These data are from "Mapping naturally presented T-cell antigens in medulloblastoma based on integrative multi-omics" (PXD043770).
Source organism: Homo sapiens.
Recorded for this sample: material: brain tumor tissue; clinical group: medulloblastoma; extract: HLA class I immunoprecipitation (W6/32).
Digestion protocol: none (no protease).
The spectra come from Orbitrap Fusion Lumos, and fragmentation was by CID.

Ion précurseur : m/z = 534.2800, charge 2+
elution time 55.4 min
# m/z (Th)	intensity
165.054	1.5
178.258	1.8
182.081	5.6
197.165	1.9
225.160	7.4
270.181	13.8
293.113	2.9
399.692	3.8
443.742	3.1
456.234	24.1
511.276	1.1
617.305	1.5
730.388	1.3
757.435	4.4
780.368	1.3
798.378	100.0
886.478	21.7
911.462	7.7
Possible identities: {"GVIPRSFEY": "high, 99%"}
Modified residues: none | Chemical formula: C50H74N12O14 | Bond coverage: 4 of 8 | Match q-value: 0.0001 | Protein match: Kinesin-like protein KIF15 (KIF15, Q9NS87) | Precursor neutral mass: 1066.545 Da | Order not fixed by the main ion series: G1-V2, P4-F7
Ion assignments: 182.081 (y1) | 270.181 (b3) | 293.113 (y2-H2O) | 399.692 (y6++) | 443.742 (b8++) | 456.234 (y7++) | 617.305 (internal PRSFE) | 757.435 (b7) | 780.368 (y6-H2O) | 798.378 (y6) | 886.478 (b8) | 911.462 (y7)